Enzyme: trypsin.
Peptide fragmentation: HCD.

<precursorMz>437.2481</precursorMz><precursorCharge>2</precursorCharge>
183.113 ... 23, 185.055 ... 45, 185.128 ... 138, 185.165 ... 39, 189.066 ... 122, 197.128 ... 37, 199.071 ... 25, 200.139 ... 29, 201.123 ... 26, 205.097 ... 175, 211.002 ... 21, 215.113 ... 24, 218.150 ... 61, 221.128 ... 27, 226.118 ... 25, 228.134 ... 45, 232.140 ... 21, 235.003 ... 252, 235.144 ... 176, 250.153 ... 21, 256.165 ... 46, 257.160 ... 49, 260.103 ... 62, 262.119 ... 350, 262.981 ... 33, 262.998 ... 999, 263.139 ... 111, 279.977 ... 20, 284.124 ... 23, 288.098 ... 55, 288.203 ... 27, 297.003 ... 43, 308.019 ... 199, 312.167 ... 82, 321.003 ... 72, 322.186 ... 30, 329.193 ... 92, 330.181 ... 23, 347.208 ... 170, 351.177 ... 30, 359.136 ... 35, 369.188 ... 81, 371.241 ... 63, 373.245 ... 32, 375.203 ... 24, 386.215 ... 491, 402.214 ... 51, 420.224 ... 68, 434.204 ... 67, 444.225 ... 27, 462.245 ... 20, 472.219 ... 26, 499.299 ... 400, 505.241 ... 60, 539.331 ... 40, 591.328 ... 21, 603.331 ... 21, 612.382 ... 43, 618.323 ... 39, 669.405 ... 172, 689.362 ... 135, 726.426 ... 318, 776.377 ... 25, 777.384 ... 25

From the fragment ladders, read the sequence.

With a charge of 2+, the precursor at m/z 437.2481 amounts to 872.482 Da as a neutral molecule.

y ions in order from the C-terminus, measured from water plus a proton (19.018):
y2 232.140: +213.122 = a gap consistent with G + R, or N + V
y3 329.193: +97.053 = P
y4 386.215: +57.022 = G
y5 499.299: +113.084 = L/I
y6 612.382: +113.083 = L/I
y7 669.405: +57.023 = G
y8 726.426: +57.021 = G
Whole peptide (MH+) minus the last y ion: 147.06 = F

b series, N-terminal end first, starting from the mass of a proton (1.007):
b2 205.097: +204.090 = a gap consistent with F + G
b3 262.119: +57.022 = G
b4 375.203: +113.084 = L/I

That gives FGGLLGP<gap 213.122>; these steps do not settle the rest. I and L are not distinguished.

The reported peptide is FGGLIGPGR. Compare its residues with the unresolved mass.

The gap of 213.122 is GR, calculated 213.123.
The whole peptide comes to 872.487 Da, against 872.482 measured.

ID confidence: high
Fragment annotation:
y4: 386.215
y5: 499.299
b3: 262.119
y8: 726.426
b2: 205.097
y7: 669.405
a4: 347.208
y3: 329.193
y3-NH3: 312.167
y4-NH3: 369.188
int(GGL): 228.134
y6: 612.382
y2-NH3: 215.113
b4: 375.203
y2: 232.140
y5^2+: 250.153